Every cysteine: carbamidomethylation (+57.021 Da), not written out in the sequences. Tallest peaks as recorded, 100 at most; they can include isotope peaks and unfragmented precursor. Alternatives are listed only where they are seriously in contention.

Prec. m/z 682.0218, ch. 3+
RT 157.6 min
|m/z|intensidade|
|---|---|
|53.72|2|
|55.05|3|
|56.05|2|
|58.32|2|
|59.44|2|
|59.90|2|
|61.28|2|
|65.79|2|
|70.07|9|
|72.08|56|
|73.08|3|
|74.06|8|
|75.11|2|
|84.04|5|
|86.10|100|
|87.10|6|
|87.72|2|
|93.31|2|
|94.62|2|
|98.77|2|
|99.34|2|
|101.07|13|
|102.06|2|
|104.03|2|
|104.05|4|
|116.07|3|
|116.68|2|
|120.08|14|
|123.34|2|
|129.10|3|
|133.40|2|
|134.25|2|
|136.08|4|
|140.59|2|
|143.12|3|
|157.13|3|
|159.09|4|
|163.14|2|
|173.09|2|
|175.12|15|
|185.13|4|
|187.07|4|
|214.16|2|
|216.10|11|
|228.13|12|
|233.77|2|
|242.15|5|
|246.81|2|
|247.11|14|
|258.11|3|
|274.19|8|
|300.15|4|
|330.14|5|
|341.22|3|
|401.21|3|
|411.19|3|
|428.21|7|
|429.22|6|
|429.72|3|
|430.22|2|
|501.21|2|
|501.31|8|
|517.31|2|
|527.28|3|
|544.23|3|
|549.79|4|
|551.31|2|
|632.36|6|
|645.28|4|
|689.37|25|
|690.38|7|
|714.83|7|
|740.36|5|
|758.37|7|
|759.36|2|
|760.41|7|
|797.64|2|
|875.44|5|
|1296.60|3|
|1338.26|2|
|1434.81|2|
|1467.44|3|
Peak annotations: 86.10 -> immonium L/I, 72.08 -> immonium V, 689.37 -> y6, 175.12 -> y1, 101.07 -> immonium Q, 228.13 -> internal VQ, 216.10 -> b2, 274.19 -> y2, 501.31 -> y4, 74.06 -> a1, 690.38 -> y6+i, 760.41 -> y7, 428.21 -> internal QLAD, 758.37 -> b7, 87.10 -> immonium L/I+i, 632.36 -> y5, 330.14 -> b3, 242.15 -> internal QL, 740.36 -> b7-H2O, 875.44 -> y8, 84.04 -> immonium Q-NH3, 300.15 -> internal LAD, 185.13 -> internal LA, 187.07 -> internal AD, 645.28 -> b6, 104.05 -> immonium M, 157.13 -> internal LA-CO, 258.11 -> internal ADA, 73.08 -> immonium V+i, 341.22 -> internal LVQ, 544.23 -> b5, 214.16 -> internal QL-CO
Rank 1: TNNVDTLVQLADAGMNIVR
Assignment confidence: 99%
Next best: nothing close
Modifications: none | Calculated mass: 2043.0419 Da | Precursor mass error: +0.8 ppm | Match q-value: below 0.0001 | Source protein: Pyruvate kinase (CNAG_01820, J9VX99) | Protein's organism: Cryptococcus neoformans

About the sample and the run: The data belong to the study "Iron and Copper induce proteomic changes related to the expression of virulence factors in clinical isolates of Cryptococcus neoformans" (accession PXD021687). The sample under study is from Cryptococcus neoformans VNI. Experimental condition: strain: clinical isolate 2807 (VNI); material: cytoplasmic protein extract of yeast cells; medium: minimal medium. Cleavage enzyme: trypsin. Instrument: Q Exactive HF.